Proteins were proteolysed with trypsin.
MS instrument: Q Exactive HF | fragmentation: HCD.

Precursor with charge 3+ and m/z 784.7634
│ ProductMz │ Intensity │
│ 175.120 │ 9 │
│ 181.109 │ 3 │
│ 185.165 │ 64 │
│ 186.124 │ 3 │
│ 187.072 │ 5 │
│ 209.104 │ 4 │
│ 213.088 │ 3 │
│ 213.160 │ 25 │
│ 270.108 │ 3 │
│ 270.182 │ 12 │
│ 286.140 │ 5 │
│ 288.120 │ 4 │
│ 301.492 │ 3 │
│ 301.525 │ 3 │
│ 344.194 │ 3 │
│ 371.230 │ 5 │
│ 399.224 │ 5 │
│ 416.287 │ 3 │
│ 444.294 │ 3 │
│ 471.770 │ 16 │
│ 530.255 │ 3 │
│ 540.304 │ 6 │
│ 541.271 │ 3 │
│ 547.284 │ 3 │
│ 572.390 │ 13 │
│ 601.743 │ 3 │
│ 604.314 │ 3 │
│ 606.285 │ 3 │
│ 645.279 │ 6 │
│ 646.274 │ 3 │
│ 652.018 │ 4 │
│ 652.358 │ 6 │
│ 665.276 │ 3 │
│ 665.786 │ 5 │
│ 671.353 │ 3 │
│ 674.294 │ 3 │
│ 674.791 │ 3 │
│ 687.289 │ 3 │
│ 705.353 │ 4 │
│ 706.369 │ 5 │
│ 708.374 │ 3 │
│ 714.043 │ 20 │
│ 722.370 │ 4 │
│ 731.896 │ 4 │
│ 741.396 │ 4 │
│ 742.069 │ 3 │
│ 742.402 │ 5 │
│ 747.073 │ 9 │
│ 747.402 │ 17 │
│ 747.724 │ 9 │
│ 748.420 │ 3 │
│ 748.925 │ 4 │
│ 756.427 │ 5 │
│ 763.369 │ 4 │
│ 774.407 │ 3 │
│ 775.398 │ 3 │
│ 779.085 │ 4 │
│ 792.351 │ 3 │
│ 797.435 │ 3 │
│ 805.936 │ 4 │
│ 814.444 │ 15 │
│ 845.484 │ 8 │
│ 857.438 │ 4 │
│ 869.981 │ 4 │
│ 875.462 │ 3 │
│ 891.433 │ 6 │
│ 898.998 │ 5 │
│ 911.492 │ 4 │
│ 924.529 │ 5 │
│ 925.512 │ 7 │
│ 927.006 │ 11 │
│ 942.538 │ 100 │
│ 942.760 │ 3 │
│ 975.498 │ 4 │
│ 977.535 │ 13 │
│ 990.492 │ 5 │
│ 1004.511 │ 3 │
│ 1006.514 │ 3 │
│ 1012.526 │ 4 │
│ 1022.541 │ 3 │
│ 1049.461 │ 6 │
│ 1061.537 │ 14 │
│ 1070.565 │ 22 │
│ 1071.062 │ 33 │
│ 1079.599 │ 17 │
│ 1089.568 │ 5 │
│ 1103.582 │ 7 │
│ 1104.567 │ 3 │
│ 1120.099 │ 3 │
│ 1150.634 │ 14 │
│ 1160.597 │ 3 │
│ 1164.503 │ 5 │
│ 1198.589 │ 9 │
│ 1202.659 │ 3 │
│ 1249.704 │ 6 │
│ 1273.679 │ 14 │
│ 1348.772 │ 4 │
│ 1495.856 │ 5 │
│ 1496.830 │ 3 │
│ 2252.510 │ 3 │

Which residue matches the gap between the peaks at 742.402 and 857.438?
It works out to 115.036, which fits aspartate (D) (residue mass 115.027).

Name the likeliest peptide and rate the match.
{"IVGETGGKDFVVAHPSADRGVLK": 0.99}

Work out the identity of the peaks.
int. AH-CO at 181.109; a2 at 185.165; int. GK at 186.124; int. GE at 187.072; int. AH at 209.104; b2 at 213.160; int. GET-H2O at 270.108; b3 at 270.182; int. VGE at 286.140; int. GET at 288.120; int. TGGK at 344.194; a4 at 371.230; b4 at 399.224; y4 at 416.287; y9^2 at 471.770; y10^2 at 540.304; y5 at 572.390; y21^3 at 714.043; b8 at 742.402; y14^2 at 748.420; y14^2 M+1 at 748.925; precursor-NH3^3 at 779.085; y15^2 at 805.936; y8 at 845.484; b9 at 857.438; y16^2 at 869.981; y9-H2O at 924.529; y9-NH3 at 925.512; y18^2 at 927.006; y9 at 942.538; y19^2 at 977.535; b10 at 1004.511; y21^2 at 1070.565; y21^2 M+1 at 1071.062; y10 at 1079.599; b11 at 1103.582; y22^2 at 1120.099; y11 at 1150.634; y12 at 1249.704; b13 at 1273.679; y13 at 1348.772; y14 at 1495.856